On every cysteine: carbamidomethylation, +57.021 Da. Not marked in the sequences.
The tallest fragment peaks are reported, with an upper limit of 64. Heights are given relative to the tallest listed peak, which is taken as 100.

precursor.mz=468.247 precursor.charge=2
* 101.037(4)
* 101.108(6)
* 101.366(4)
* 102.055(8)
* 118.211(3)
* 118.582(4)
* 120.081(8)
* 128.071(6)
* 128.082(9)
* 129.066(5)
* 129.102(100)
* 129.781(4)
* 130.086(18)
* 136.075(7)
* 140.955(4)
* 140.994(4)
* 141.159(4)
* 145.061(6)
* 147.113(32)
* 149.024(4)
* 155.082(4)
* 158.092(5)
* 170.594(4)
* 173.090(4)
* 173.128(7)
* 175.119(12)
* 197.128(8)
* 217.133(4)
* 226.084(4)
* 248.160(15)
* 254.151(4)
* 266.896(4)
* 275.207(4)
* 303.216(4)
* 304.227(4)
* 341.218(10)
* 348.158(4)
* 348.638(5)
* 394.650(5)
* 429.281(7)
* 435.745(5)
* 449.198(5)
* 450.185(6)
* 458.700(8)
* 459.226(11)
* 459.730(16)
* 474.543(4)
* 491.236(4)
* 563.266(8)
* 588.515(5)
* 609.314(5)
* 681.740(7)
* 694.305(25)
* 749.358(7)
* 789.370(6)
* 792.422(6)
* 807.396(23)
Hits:
1) KLMEGETK: very high
Modifications: none; Monoisotopic mass: 934.4794 Da; Backbone bonds with an ion: 5 of 7; Observed mass: 934.479 Da; Stretches of unproven order: E4-E6
Assigned peaks: a1 at 101.108 | imm(E) at 102.055 | y1-H2O at 129.102 | y1-NH3 at 130.086 | y1 at 147.113 | y2 at 248.160 | precursor-NH3++ at 459.730 | y5 at 563.266 | y6 at 694.305 | y7 at 807.396

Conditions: Sample origin: Marchantia polymorpha. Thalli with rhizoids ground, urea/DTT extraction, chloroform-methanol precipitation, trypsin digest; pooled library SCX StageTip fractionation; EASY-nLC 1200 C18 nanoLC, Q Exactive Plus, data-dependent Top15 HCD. Recorded for this sample: run type: fraction series; material: thallus with rhizoids; pooled conditions: Tak-1, Tak-2, Mpfer-1, Mpmri-1; extract: strong cation exchange fractionation; fraction: SCX fraction 7. Peptides were produced with trypsin as the protease. Instrument = Q Exactive Plus; fragmentation = HCD.